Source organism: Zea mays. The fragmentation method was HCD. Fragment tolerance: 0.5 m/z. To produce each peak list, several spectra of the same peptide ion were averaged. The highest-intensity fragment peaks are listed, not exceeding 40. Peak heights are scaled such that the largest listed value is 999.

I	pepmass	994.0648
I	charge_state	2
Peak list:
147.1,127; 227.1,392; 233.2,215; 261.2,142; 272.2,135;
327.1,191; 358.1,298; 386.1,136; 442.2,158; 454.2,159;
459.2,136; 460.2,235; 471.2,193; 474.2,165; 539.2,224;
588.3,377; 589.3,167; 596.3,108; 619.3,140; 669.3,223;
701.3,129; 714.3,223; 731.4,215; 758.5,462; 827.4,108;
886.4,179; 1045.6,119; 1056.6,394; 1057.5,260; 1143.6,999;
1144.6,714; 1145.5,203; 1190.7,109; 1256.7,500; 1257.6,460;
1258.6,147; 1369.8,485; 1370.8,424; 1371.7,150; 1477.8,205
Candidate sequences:
1. LFGSNVLISGLQGLGAEIAK: 99%
PTMs: none | Elemental formula: C90H151N23O27 | Share of listed intensity explained: 67% | Backbone bonds with an ion: 11 of 19 | Residues whose order the peaks leave open: L1-F2, G3-V6, G10-L11, G15-A16, E17-A19
Labelled peaks: y_1 147.1, a_2 233.2, b_2 261.2, y_4-H2O 442.2, y_4 460.2, y_6 588.3, y_6 iso1 589.3, y_7 701.3, b_7-NH3 714.3, b_7 731.4, y_8 758.5, b_8-NH3 827.4, y_9 886.4, y_11 1056.6, y_11 iso1 1057.5, y_12 1143.6, y_12 iso1 1144.6, y_13 1256.7, y_13 iso1 1257.6, y_14 1369.8, y_14 iso1 1370.8